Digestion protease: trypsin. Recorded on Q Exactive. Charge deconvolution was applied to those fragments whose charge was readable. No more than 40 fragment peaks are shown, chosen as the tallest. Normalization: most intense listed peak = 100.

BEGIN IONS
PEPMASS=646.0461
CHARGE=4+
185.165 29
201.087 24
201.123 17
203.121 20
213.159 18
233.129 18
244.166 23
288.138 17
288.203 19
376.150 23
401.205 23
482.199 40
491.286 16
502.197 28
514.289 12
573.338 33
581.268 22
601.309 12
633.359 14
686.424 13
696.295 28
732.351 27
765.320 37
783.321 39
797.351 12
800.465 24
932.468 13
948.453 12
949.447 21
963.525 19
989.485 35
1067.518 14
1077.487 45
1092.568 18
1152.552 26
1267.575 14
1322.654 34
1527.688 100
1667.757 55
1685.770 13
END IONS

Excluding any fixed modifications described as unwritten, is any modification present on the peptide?
None to report.

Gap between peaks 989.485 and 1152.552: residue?
A residue mass of 163.063, that of tyrosine (Y), matches the observed gap of 163.067.

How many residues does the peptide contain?
24 amino acid residues.

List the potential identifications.
- HSAGEVDSLGTPYDYGSIMHYGPK (very strong, 99%)

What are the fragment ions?
201.12 [internal-SL], 244.17 [y2], 376.15 [internal-PYD], 482.20 [b5], 581.27 [b6], 601.31 [y5], 696.30 [b7], 732.35 [y6], 765.32 [b8-H2O], 783.32 [b8], 932.47 [y8], 989.49 [y9], 1152.55 [y10], 1267.58 [y11], 1527.69 [y13], 1667.76 [y15-H2O], 1685.77 [y15]

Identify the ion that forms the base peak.
The ion observed at m/z 1527.688 is y13. It represents the last 13 residues (PYDYGSIMHYGPK), charge 1+.

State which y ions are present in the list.
y2, y5, y6, y8, y9, y10, y11, y13 and y15.

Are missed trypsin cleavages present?
None present.